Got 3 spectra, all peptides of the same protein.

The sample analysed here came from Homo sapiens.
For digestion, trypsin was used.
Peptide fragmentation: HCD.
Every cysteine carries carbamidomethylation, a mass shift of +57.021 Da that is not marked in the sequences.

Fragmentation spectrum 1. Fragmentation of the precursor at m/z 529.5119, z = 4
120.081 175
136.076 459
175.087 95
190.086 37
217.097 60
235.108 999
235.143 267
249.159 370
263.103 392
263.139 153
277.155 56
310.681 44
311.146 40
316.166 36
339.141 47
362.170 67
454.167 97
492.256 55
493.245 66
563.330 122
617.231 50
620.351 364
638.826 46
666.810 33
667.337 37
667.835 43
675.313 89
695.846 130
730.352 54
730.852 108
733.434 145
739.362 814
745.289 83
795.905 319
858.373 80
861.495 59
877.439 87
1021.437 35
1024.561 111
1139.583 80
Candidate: DFVYISGGHDYQIGPYRK
Chance of being right: 0.99
What each peak is:
y4: 563.330
y5: 620.351
y5++: 310.681
y6: 733.434
y7: 861.495
y8: 1024.561
y9: 1139.583
y10++: 638.826
y11++: 667.337
y12++: 695.846
y13++: 739.362
y13+++: 493.245
y14++: 795.905
y15++: 877.439
b2: 263.103
b3: 362.170
y13-H2O++: 730.352
y13-NH3++: 730.852
a2: 235.108
int VY-CO: 235.143
int YI-CO: 249.159
int VY: 263.139
int YI: 277.155
int SGGH: 339.141
imm(F): 120.081
imm(Y): 136.076
y11++ isotope: 667.835

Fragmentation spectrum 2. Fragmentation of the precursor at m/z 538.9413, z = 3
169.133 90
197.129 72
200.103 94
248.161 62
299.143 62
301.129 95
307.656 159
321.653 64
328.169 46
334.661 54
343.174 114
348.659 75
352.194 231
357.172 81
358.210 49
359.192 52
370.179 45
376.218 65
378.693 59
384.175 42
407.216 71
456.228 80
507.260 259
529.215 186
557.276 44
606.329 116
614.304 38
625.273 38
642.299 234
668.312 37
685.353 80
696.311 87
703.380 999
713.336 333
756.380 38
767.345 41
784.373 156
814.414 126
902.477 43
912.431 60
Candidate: YHNNLAAQPVMQTK
Chance of being right: 0.99
What each peak is:
y2: 248.161
y3: 376.218
y4: 507.260
y5: 606.329
y6: 703.380
y6++: 352.194
y8: 902.477
b2: 301.129
b4: 529.215
b5: 642.299
b5++: 321.653
b6: 713.336
b6++: 357.172
b7: 784.373
b8: 912.431
y3-H2O: 358.210
y3-NH3: 359.192
y7-NH3: 814.414
y7-H2O++: 407.216
b5-NH3: 625.273
b6-NH3: 696.311
b6-NH3++: 348.659
b7-NH3: 767.345
b7-NH3++: 384.175
a5: 614.304
a7: 756.380
int PV-CO: 169.133
int PV: 197.129
int AQ: 200.103
int PVM: 328.169
int QPVM: 456.228
int PVMQT: 557.276

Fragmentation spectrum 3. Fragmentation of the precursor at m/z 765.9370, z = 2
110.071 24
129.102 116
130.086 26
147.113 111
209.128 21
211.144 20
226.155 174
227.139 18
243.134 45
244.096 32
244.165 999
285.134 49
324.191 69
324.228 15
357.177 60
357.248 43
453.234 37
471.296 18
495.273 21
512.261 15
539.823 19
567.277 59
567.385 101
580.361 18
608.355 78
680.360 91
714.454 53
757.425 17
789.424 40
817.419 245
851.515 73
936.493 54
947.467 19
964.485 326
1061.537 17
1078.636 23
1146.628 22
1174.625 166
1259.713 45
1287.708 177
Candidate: [Gln->pyro-Glu]-QVLENIHFPLIPK
Chance of being right: 0.99
What each peak is:
y1: 147.113
y2: 244.165
y3: 357.248
y5: 567.385
y6: 714.454
y7: 851.515
y9: 1078.636
y9++: 539.823
b3: 324.191
b4: 453.234
b5: 567.277
b6: 680.360
b7: 817.419
b8: 964.485
b9: 1061.537
b10: 1174.625
b11: 1287.708
y1-H2O: 129.102
y1-NH3: 130.086
y2-H2O: 226.155
y2-NH3: 227.139
b8-NH3: 947.467
a7: 789.424
a8: 936.493
a10: 1146.628
a11: 1259.713
prec-NH3++: 757.425
int PL: 211.144
int LE: 243.134
int HF: 285.134
int PLI: 324.228
int LEN: 357.177
int FPLI: 471.296
int IHFP: 495.273
int NIHF: 512.261
imm(H): 110.071

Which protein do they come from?
Kelch-like protein 36 (KLHL36, Q8N4N3).

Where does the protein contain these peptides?
QVLENIHFPLIPK (230-242), YHNNLAAQPVMQTK (273-286), DFVYISGGHDYQIGPYRK (444-461).

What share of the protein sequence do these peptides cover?
Together they cover 45 out of 616 residues (7%).